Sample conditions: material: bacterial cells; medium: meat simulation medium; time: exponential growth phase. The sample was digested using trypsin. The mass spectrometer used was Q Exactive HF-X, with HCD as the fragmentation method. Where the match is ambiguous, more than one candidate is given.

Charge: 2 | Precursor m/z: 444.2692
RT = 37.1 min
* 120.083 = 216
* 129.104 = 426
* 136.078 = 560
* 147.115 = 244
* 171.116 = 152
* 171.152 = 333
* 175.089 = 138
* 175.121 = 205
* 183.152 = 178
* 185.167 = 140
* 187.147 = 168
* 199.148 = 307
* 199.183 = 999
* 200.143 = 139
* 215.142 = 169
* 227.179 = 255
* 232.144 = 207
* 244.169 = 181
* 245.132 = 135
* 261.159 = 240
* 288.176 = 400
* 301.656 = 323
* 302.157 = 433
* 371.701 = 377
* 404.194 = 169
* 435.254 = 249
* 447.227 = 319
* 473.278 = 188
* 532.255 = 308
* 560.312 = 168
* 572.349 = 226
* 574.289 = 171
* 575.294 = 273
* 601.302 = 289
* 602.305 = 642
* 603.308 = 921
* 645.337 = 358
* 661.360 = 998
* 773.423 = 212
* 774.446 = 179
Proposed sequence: LITLENGK, 0.50; or LITIENGK, 0.50
Neutral mass: 886.524 Da
Annotated peaks for the first candidate:
199.183	a2
661.360	y6
129.104	y1-H2O
447.227	y4
227.179	b2
147.115	y1
774.446	y7
560.312	y5